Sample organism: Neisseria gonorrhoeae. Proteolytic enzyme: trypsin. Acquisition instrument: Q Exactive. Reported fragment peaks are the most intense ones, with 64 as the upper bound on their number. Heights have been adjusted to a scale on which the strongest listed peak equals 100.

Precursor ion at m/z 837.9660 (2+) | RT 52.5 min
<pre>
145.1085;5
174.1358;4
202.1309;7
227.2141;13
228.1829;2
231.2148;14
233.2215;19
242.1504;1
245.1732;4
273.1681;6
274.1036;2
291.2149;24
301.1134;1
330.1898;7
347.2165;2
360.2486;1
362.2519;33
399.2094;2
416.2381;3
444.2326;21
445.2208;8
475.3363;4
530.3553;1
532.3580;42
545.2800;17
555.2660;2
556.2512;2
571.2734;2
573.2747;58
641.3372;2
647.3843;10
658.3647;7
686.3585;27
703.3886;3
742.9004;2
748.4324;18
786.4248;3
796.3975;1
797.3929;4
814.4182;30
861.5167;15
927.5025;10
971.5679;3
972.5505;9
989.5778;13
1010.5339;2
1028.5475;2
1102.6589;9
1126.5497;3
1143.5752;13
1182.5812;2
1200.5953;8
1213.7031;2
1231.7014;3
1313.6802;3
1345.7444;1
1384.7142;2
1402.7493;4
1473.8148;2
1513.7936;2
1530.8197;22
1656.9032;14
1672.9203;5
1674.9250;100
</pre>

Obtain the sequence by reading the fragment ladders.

Precursor (2+) at m/z 837.9660: neutral mass 1673.917 Da.

From a start of water plus a proton (19.018), the y ions read from the C-terminal end:
y1 291.2149: +272.1971 = K(+144.10)
y2 362.2519: +71.0370 = A
y3 475.3363: +113.0844 = L/I
y4 532.3580: +57.0217 = G
y5 647.3843: +115.0263 = D
y6 748.4324: +101.0481 = T
y7 861.5167: +113.0843 = L/I
y8 989.5778: +128.0611 = Q
y9 1102.6589: +113.0811 = L/I
y10 1231.7014: +129.0425 = E
y11 1345.7444: +114.0430 = N
y 1473.8148: +128.0704 = possibly Q, or A + G (order not shown)
MH+ minus the last y ion: 201.11 = G with the terminal +144.10

Reading the b ions from the N-terminus, with a proton (1.007) as the start:
b1 202.1309: +201.1236 = G with the terminal +144.10
b2 273.1681: +71.0372 = A
b3 330.1898: +57.0217 = G
b4 444.2326: +114.0428 = N
b5 573.2747: +129.0421 = E
b6 686.3585: +113.0838 = L/I
b7 814.4182: +128.0597 = Q
b8 927.5025: +113.0843 = L/I
b9 1028.5475: +101.0450 = T
b10 1143.5752: +115.0277 = D
b11 1200.5953: +57.0201 = G
b12 1313.6802: +113.0849 = L/I
b13 1384.7142: +71.0340 = A
Delta (MH+ - H2O - last b): 272.20 = K(+144.10)

The spectrum is assigned to [+144.1021]-GAGNEIQLTDGIAK[+144.1021], calculated mass 1673.919 Da. Telling L from I takes more than these masses.

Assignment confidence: very strong, 99%
Assigned peaks: 145.1085: intact tag, 174.1358: a1, 202.1309: b1, 242.1504: IQ internal, 245.1732: a2, 273.1681: b2, 274.1036: TDG internal, 291.2149: y1, 301.1134: GNE internal, 330.1898: b3, 362.2519: y2, 416.2381: a4, 444.2326: b4, 475.3363: y3, 532.3580: y4, 545.2800: a5, 555.2660: b5-H2O, 556.2512: b5-NH3, 573.2747: b5, 647.3843: y5, 658.3647: a6, 686.3585: b6, 748.4324: y6, 786.4248: a7, 797.3929: b7-NH3, 814.4182: b7, 861.5167: y7, 927.5025: b8, 971.5679: y8-H2O, 972.5505: y8-NH3, 989.5778: y8, 1010.5339: b9-H2O, 1028.5475: b9, 1102.6589: y9, 1126.5497: b10-NH3, 1143.5752: b10, 1182.5812: b11-H2O, 1200.5953: b11, 1231.7014: y10, 1313.6802: b12, 1345.7444: y11, 1384.7142: b13, 1473.8148: y13, 1674.9250: precursor